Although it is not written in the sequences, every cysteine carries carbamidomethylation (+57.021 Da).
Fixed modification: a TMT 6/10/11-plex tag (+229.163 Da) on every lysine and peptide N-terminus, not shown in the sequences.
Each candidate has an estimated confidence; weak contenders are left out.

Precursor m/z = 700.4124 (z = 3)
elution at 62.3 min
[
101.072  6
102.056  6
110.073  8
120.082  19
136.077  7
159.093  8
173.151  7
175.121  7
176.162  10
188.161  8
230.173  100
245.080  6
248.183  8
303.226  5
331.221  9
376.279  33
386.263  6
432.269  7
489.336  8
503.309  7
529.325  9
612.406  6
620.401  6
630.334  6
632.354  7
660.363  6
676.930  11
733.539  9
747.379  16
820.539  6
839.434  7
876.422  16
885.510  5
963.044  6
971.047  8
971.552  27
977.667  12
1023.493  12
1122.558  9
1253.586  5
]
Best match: TTAEN(deam)EFVMLKK
Assignment confidence: 99%
Mods: deamidation on N5 | Precursor error: +9.6 ppm | Matched intensity: 64% | Cleavages seen: 10 of 11 | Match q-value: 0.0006 | Neutral mass: 2098.215 Da | Order not shown by the fragments: M9-L10
Matched peaks: Imm-E 102.06, Imm-F 120.08, cleaved tag 230.17, internal EN(deam) 245.08, a1 303.23, b1 331.22, y1 376.28, b2 432.27, y4(2+) 489.34, b3 503.31, y6(2+) 612.41, b4 632.35, y7(2+) 676.93, y2 733.54, b5 747.38, b6 876.42, y4 977.67, b7 1023.49, b8 1122.56

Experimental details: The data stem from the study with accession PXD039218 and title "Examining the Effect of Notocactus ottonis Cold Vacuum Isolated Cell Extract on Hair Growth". Experimental condition: organism: Mus musculus; material: skin; treatment: vehicle (propylene glycol, ethanol, water); time: 1 week; fraction: 4. Proteolysis was carried out with trypsin. Fragment spectra were generated by HCD and measured on Q Exactive.